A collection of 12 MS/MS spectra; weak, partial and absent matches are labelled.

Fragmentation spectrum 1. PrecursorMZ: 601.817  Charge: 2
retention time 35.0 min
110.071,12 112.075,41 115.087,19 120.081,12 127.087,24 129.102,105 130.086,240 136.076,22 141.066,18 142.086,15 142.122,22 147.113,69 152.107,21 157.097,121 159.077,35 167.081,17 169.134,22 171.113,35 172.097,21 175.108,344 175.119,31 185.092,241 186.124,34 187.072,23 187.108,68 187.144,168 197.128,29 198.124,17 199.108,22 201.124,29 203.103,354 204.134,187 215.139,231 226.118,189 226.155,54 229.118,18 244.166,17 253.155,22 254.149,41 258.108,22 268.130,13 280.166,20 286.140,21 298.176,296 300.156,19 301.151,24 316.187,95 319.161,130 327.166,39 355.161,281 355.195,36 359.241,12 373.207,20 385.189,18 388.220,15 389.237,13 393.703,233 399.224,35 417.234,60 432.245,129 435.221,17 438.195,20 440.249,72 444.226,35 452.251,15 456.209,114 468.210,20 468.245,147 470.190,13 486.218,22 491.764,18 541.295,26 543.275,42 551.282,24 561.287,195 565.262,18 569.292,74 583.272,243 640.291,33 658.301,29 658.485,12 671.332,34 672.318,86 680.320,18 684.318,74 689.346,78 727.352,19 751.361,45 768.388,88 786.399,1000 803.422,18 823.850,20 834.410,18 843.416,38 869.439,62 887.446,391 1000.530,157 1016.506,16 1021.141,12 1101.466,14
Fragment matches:
* 147.113 = y1 +K
* 204.134 = y2 +G
* 319.161 = y3 +N[+0.9840]
* 432.245 = y4 +I
* 561.287 = y5 +E
* 689.346 = y6 +Q
* 786.399 = y7 +P
* 393.703 = y7²⁺
* 887.446 = y8 +T
* 444.226 = y8²⁺
* 1000.530 = y9 +I
* 203.103 = b2 +TT
* 316.187 = b3 +I
* 417.234 = b4 +T
* 129.102 = y1-H2O
* 130.086 = y1-NH3
* 186.124 = y2-H2O
* 187.108 = y2-NH3
* 301.151 = y3-H2O
* 543.275 = y5-H2O
* 671.332 = y6-H2O
* 672.318 = y6-NH3
* 768.388 = y7-H2O
* 385.189 = y7-NH3²⁺
* 869.439 = y8-H2O
* 435.221 = y8-H2O²⁺
* 491.764 = y9-H2O²⁺
* 185.092 = b2-H2O
* 298.176 = b3-H2O
* 399.224 = b4-H2O
* 175.108 = a2
* 389.237 = a4
* 171.113 = internal TP-CO
* 187.144 = internal TI-CO
* 197.128 = internal TI-H2O
* 198.124 = internal PQ-CO
* 199.108 = internal TP
* 201.124 = internal IN[+0.9840]-CO
* 215.139 = internal TI
* 226.118 = internal PQ
* 229.118 = internal IN[+0.9840]
* 258.108 = internal QE
* 286.140 = internal IN[+0.9840]G
* 327.166 = internal TPQ
* 355.161 = internal PQE
* 440.249 = internal ITPQ
* 456.209 = internal TPQE
* 468.245 = internal PQEI
* 486.218 = internal QEIN[+0.9840]
* 583.272 = internal PQEIN[+0.9840]
* 640.291 = internal PQEIN[+0.9840]G
Proposed peptide: TTITPQEIN[+0.9840]GK [confident]
PTMs: deamidation on N9

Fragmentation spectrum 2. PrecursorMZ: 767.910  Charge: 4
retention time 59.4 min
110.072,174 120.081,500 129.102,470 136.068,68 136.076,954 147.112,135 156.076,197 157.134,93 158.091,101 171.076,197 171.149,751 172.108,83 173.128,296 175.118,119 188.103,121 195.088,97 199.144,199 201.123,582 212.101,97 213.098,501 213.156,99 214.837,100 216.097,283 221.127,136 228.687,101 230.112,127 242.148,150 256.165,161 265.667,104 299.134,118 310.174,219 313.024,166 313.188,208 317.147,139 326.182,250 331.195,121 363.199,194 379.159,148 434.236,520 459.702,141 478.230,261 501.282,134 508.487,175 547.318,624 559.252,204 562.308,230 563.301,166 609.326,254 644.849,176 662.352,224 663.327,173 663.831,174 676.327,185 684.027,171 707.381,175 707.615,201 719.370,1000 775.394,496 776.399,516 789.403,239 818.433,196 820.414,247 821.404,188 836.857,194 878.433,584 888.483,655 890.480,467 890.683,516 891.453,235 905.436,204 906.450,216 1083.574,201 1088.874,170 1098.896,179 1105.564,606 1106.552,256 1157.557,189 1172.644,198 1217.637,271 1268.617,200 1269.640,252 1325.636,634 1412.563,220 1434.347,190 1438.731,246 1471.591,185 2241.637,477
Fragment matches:
* 156.076 = y1 +H
* 213.098 = y2 +G
* 326.182 = y3 +I
* 562.308 = y5 +HV
* 331.195 = y6²⁺ +V
* 221.127 = y6³⁺
* 776.399 = y7 +D
* 905.436 = y8 +E
* 1105.564 = y10 +SL
* 1268.617 = y11 +Y
* 1325.636 = y12 +G
* 663.327 = y12²⁺
* 1438.731 = y13 +L
* 199.144 = b2 +VV
* 256.165 = b3 +G
* 775.394 = b8
* 888.483 = b9 +L
* 195.088 = y2-H2O
* 171.149 = a2
* 299.134 = internal STQ-H2O
* 313.188 = internal IQA
* 317.147 = internal STQ
* 110.072 = imm. H
* 120.081 = imm. F
* 136.076 = imm. Y
* 663.831 = y12²⁺ iso1
Proposed peptide: VVGAETAFLIQALSTQLGYSLEDVHVIGH isolated at M+1 [leaning]; else VVGAETAFLIQALSTQ[+0.9840]LGYSLEDVHVIGH [doubtful]
Either deamidation, or the instrument picked a heavier isotope.

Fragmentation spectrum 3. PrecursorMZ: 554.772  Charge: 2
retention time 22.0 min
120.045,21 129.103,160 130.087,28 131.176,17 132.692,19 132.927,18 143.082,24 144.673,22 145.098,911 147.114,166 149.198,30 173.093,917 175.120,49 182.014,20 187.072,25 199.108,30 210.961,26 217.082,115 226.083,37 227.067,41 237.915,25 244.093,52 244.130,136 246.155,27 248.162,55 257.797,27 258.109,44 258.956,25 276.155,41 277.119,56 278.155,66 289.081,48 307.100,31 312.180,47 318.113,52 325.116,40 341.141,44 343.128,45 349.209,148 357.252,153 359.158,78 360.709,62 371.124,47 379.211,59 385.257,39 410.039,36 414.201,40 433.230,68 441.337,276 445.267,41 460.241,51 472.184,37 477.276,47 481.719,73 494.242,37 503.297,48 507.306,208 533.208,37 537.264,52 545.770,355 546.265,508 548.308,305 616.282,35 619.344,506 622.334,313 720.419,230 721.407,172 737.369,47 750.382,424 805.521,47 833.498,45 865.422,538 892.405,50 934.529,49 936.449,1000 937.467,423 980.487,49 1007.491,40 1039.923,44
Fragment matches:
* 147.114 = y1 +K
* 248.162 = y2 +T
* 349.209 = y3 +T
* 548.308 = y5 +AQ
* 619.344 = y6 +A
* 750.382 = y7 +M
* 865.422 = y8 +D
* 936.449 = y9 +A
* 1007.491 = y10 +A
* 173.093 = b2 +TA
* 244.130 = b3 +A
* 359.158 = b4 +D
* 129.103 = y1-H2O
* 130.087 = y1-NH3
* 460.241 = y4-NH3
* 472.184 = b5-H2O
* 145.098 = a2
* 545.770 = prec-H2O²⁺
* 546.265 = prec-NH3²⁺
* 143.082 = internal AA
* 187.072 = internal AD
* 258.109 = internal AAD
* 318.113 = internal ADM
Proposed peptide: TAADMAAQTTK [confident]
PTMs: none

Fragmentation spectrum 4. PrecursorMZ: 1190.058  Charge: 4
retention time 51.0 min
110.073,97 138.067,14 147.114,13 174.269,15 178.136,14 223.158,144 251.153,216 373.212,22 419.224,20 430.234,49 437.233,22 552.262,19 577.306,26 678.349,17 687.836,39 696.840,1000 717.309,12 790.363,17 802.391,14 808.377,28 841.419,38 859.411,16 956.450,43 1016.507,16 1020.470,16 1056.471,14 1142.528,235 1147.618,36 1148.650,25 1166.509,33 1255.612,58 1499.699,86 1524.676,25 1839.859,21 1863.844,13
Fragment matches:
* 147.114 = y1 +K
* 373.212 = y3 +PE
* 430.234 = y4 +G
* 577.306 = y5 +F
* 678.349 = y6 +T
* 841.419 = y7 +Y
* 956.450 = y8 +D
* 1142.528 = y9 +W
* 1255.612 = y10 +L
* 696.840 = y11²⁺ +H
* 859.411 = b22³⁺
* 687.836 = y11-H2O²⁺
* 1863.844 = y15-H2O
* 223.158 = internal HL-CO
* 251.153 = internal HL
* 437.233 = internal HLW
* 552.262 = internal HLWD
* 110.073 = imm. H
Proposed peptide: [+42.0106]-DEASELRSMLEVNYPMENGIVRNWDDMKHLWDYTFGPEK [fairly confident]
PTMs: acetylation on the N-terminus

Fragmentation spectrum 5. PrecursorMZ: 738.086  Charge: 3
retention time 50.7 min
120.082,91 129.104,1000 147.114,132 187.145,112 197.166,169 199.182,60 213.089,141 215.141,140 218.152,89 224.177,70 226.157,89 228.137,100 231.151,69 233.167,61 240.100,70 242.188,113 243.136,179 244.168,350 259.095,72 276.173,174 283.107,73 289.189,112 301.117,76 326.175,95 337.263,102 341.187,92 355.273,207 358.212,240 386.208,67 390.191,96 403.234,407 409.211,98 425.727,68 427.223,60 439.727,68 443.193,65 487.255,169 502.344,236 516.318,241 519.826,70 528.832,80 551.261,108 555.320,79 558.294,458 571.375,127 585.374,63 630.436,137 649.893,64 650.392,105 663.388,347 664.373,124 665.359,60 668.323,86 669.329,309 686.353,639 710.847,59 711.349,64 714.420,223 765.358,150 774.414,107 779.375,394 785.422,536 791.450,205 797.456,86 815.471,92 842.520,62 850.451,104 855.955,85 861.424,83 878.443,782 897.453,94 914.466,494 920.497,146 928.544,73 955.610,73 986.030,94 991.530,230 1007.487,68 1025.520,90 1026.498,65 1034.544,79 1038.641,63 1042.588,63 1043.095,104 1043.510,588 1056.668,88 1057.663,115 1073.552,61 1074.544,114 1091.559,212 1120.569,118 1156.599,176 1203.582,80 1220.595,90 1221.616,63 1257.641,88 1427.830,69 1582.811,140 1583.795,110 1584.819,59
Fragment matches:
* 147.114 = y1 +K
* 244.168 = y2 +P
* 358.212 = y3 +N
* 487.255 = y4 +E
* 558.294 = y5 +A
* 686.353 = y6 +Q
* 785.422 = y7 +V
* 914.466 = y8 +E
* 1043.510 = y9 +E
* 1156.599 = y10 +L
* 1257.641 = y11 +T
* 1582.811 = y14 +PDL
* 855.955 = y15²⁺ +K
* 986.030 = y17²⁺ +IF
* 242.188 = b2 +KL
* 355.273 = b3 +I
* 502.344 = b4 +F
* 630.436 = b5 +K
* 842.520 = b7 +PD
* 955.610 = b8 +L
* 528.832 = b9²⁺ +T
* 585.374 = b10²⁺ +L
* 649.893 = b11²⁺ +E
* 1427.830 = b12 +E
* 714.420 = b12²⁺
* 129.104 = y1-H2O
* 226.157 = y2-H2O
* 341.187 = y3-NH3
* 669.329 = y6-NH3
* 224.177 = b2-H2O
* 337.263 = b3-H2O
* 1038.641 = b9-H2O
* 519.826 = b9-H2O²⁺
* 187.145 = internal LT-CO
* 213.089 = internal PD
* 215.141 = internal LT
* 228.137 = internal VQ
* 243.136 = internal LE
* 259.095 = internal EE
* 276.173 = internal FK
* 326.175 = internal PDL
* 427.223 = internal PDLT
* 443.193 = internal QAEN
* 120.082 = imm. F
Proposed peptide: KLIFKPDLTLEEVQAENPK [confident]
PTMs: none

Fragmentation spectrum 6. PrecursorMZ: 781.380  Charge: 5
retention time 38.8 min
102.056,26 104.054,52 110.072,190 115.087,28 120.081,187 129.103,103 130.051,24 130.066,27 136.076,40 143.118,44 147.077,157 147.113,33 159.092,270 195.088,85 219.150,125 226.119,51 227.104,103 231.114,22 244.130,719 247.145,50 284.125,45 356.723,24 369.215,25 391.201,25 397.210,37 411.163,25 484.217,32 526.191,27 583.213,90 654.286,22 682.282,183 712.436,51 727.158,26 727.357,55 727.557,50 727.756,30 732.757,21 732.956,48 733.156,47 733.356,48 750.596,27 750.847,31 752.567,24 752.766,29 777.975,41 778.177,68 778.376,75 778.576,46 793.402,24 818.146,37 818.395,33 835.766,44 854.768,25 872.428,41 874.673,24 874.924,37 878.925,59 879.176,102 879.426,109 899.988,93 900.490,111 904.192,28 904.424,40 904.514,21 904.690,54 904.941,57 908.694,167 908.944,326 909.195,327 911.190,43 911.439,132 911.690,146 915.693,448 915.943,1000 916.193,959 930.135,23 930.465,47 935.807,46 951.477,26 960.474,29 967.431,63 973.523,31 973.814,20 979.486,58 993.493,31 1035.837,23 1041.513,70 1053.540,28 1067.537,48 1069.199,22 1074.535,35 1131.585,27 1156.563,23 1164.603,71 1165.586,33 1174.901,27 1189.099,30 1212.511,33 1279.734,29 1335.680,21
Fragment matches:
* 147.077 = y1 +Q
* 244.130 = y2 +P
* 391.201 = y3 +F
* 904.514 = y7
* 1189.099 = y19²⁺
* 835.766 = y20³⁺ +K
* 935.807 = y22³⁺ +NW
* 979.486 = y23³⁺ +M
* 1041.513 = y24³⁺ +W
* 1074.535 = y25³⁺ +V
* 195.088 = b2 +HG
* 411.163 = b4 +TD
* 526.191 = b5 +D
* 583.213 = b6 +G
* 682.282 = b7 +V
* 967.431 = b9 +VW
* 484.217 = b9²⁺
* 1212.511 = b11 +MN
* 130.051 = y1-NH3
* 226.119 = y2-H2O
* 227.104 = y2-NH3
* 654.286 = a7
* 777.975 = prec-NH3⁵⁺
* 104.054 = imm. M
* 110.072 = imm. H
* 120.081 = imm. F
* 136.076 = imm. Y
* 159.092 = imm. W
* 778.177 = prec-NH3⁵⁺ iso1
* 778.376 = prec-NH3⁵⁺ iso2
* 778.576 = prec-NH3⁵⁺ iso3
Proposed peptide: HGTDDGVVWMNWKGSWYSMRKMSMKIRPFFPQ [fairly confident]
PTMs: none

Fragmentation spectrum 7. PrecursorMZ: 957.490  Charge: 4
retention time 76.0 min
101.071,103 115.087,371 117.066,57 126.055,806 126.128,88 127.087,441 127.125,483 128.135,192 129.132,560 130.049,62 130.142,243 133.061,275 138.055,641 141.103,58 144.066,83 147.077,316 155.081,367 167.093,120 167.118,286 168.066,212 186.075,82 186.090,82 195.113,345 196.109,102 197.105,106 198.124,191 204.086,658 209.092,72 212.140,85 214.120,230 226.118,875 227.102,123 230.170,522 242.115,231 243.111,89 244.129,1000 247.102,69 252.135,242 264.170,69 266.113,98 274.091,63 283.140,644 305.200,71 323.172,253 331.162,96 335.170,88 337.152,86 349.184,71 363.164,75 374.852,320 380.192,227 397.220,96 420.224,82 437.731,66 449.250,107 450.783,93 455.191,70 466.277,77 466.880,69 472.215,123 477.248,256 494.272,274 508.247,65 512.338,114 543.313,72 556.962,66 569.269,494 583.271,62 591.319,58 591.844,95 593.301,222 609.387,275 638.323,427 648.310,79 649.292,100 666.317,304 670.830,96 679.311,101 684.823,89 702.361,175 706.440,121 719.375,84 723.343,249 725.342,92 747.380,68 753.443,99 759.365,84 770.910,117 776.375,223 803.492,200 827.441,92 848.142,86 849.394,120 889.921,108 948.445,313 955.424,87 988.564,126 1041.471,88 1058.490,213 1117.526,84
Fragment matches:
* 133.061 = y1 +N
* 247.102 = y3 +GG
* 472.215 = y5 +PQ
* 569.269 = y6 +P
* 666.317 = y7 +P
* 723.343 = y8 +G
* 948.445 = y10 +PQ
* 226.118 = b2 +PQ
* 283.140 = b3 +G
* 380.192 = b4 +P
* 477.248 = b5 +P
* 455.191 = y5-NH3
* 649.292 = y7-NH3
* 209.092 = b2-NH3
* 266.113 = b3-NH3
* 363.164 = b4-NH3
* 420.224 = b9-NH3²⁺
* 770.910 = b16-NH3²⁺
* 198.124 = a2
* 449.250 = a5
* 243.111 = internal QGG
* 252.135 = internal GPP
* 323.172 = internal PPQ
* 331.162 = internal DKS
* 349.184 = internal GPPP
* 101.071 = imm. Q
Proposed peptide: PQGPPPPGKPQGPPPQGDKSQSPRSPPGKPQGPPPQGGN [fairly confident]
PTMs: none

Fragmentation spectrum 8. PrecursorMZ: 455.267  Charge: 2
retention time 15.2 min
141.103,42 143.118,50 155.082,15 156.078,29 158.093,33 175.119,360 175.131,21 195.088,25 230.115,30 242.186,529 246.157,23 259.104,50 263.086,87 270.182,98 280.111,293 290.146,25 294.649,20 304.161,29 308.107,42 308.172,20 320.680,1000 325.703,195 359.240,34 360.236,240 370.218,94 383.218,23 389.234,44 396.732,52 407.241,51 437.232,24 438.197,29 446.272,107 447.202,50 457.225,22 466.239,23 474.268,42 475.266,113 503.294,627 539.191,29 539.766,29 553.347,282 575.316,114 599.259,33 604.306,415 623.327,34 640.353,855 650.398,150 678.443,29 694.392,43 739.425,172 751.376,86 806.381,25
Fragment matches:
* 175.119 = y1 +R
* 246.157 = y2 +A
* 359.240 = y3 +L
* 446.272 = y4 +S
* 503.294 = y5 +G
* 640.353 = y6 +H
* 320.680 = y6²⁺
* 739.425 = y7 +V
* 370.218 = y7²⁺
* 270.182 = b2 +[+42.0106]-KV
* 407.241 = b3 +H
* 158.093 = y1-NH3
* 623.327 = y6-NH3
* 389.234 = b3-H2O
* 143.118 = a1
* 242.186 = a2
* 195.088 = internal HG
Proposed peptide: [+42.0106]-KVHGSLAR [confident]
PTMs: acetylation on the N-terminus

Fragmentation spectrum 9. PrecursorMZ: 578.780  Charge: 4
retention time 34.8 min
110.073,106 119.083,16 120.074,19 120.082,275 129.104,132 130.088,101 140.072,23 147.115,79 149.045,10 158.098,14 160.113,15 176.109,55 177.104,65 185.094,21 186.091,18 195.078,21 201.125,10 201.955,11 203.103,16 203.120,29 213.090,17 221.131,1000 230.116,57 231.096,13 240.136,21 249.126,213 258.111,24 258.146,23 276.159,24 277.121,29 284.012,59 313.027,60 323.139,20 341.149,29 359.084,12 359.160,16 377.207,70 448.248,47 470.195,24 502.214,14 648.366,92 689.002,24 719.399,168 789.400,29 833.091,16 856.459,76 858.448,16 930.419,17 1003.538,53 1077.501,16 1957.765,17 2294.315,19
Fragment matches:
* 147.115 = y1 +K
* 276.159 = y2 +E
* 377.207 = y3 +T
* 448.248 = y4 +A
* 648.366 = y6 +TV
* 719.399 = y7 +A
* 856.459 = y8 +H
* 1003.538 = y9 +F
* 249.126 = b2 +TF
* 129.104 = y1-H2O
* 130.088 = y1-NH3
* 258.146 = y2-H2O
* 221.131 = a2
* 201.125 = internal TV
* 230.116 = internal TQ
* 258.111 = internal QE
* 277.121 = internal FE
* 341.149 = internal ETQ-H2O
* 359.160 = internal ETQ
* 110.073 = imm. H
* 120.082 = imm. F
Proposed peptide: TFETQEGKQEMFHATVATEK [fairly confident]
PTMs: none

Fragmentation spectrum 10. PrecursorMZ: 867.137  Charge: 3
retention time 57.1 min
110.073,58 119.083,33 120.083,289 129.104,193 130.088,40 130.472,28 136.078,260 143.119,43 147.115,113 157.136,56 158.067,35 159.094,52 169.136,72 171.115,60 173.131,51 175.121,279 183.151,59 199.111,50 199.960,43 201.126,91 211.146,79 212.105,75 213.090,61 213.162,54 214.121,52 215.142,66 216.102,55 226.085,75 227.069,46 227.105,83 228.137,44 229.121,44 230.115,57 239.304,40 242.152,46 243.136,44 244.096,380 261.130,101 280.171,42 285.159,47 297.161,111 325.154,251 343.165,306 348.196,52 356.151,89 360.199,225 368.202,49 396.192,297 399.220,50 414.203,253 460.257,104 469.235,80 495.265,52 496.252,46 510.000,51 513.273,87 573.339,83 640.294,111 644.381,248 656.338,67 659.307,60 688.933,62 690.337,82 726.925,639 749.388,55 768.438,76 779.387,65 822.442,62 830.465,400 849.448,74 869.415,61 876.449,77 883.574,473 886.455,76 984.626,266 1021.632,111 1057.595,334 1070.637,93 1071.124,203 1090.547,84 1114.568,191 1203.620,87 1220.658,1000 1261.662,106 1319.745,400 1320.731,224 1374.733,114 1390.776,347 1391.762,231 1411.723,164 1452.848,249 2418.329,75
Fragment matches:
* 175.121 = y1 +R
* 460.257 = y4 +AVD
* 573.339 = y5 +L
* 644.381 = y6 +A
* 830.465 = y7 +W
* 1057.595 = y9 +NL
* 1220.658 = y10 +Y
* 1390.776 = y12 +AV
* 285.159 = internal NVA
* 325.154 = internal ENV-H2O
* 343.165 = internal ENV
* 414.203 = internal ENVA
* 136.078 = imm. Y
* 159.094 = imm. W
Proposed peptide: [+42.0106]-QRRLDRENVAVYNLWALAVDR [fairly confident]
PTMs: acetylation on the N-terminus

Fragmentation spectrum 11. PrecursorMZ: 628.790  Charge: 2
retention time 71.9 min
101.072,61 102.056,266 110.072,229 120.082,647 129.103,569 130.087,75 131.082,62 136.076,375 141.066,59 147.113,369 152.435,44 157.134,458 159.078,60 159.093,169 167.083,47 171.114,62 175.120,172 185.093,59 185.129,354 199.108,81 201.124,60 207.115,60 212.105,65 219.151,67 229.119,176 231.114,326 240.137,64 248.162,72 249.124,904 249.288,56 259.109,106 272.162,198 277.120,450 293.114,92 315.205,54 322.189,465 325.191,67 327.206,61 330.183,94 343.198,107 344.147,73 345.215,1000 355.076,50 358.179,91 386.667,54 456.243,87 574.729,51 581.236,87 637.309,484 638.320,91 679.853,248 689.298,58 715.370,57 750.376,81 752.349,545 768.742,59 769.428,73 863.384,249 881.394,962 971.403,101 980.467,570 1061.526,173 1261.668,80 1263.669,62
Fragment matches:
* 147.113 = y1 +K
* 248.162 = y2 +T
* 345.215 = y3 +P
* 752.349 = y6 +DYE
* 881.394 = y7 +E
* 980.467 = y8 +V
* 277.120 = b2 +EF
* 129.103 = y1-H2O
* 130.087 = y1-NH3
* 327.206 = y3-H2O
* 456.243 = y4-H2O
* 863.384 = y7-H2O
* 259.109 = b2-H2O
* 358.179 = b3-H2O
* 102.056 = a1
* 249.124 = a2
* 171.114 = internal PT-CO
* 199.108 = internal PT
* 201.124 = internal VE-CO
* 229.119 = internal VE
* 293.114 = internal YE
* 344.147 = internal VED
* 120.082 = imm. F
* 136.076 = imm. Y
Proposed peptide: EFVEDYEPTK [confident]
PTMs: none

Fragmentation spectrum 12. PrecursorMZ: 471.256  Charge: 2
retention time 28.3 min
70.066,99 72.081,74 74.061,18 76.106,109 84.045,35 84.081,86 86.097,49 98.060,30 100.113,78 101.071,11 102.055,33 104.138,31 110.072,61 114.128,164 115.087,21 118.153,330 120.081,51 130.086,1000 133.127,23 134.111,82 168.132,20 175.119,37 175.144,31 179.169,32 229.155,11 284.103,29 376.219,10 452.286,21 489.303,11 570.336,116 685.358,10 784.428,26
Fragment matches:
* 175.119 = y1 +R
* 70.066 = imm. P
* 72.081 = imm. V
* 84.081 = imm. K-NH3
Proposed peptide: [+42.0106]-DVDVPKAR [tentative]

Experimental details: Species: Homo sapiens. Fragmentation type: HCD.